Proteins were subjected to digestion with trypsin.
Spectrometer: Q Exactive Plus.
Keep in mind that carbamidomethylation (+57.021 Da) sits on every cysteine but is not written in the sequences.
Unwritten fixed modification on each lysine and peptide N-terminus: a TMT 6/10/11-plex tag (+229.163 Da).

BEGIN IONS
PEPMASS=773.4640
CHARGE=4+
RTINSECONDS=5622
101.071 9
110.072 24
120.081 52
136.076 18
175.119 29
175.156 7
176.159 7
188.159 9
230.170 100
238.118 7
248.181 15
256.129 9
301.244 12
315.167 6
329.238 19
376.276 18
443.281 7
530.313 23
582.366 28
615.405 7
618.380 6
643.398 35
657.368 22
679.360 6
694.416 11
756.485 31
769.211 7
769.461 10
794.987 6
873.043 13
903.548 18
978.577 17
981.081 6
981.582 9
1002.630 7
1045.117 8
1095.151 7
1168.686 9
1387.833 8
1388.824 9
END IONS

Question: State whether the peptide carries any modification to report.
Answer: No.

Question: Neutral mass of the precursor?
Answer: That works out to 3089.827 Da: (m/z − 1.00728) × 4.

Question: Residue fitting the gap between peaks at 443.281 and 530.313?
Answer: The difference is 87.032, which corresponds to serine (S), residue mass 87.032.

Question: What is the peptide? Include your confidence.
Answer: VNSLIFVQTDKPIYKPGQTVR (prob. 99%)

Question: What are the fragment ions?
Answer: 101.071 -> imm Q; 120.081 -> imm F; 136.076 -> imm Y; 175.119 -> y1; 230.170 -> whole tag; 301.244 -> a1; 315.167 -> internal NSL; 329.238 -> b1; 443.281 -> b2; 530.313 -> b3; 582.366 -> y11^3; 615.405 -> a4; 618.380 -> internal YKP; 643.398 -> b4; 657.368 -> y6; 694.416 -> y10^2; 756.485 -> b5; 769.211 -> prec-NH3^4; 769.461 -> prec-NH3^4 iso1; 873.043 -> y11^2; 903.548 -> b6; 981.081 -> y13^2; 981.582 -> y13^2 iso1; 1045.117 -> y14^2; 1387.833 -> y10

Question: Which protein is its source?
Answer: Pregnancy zone protein-like (LOC611458, A0A8P0NTM6), residues 121 to 141.

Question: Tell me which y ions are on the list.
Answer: y1, y6, y10, y11, y13 and y14.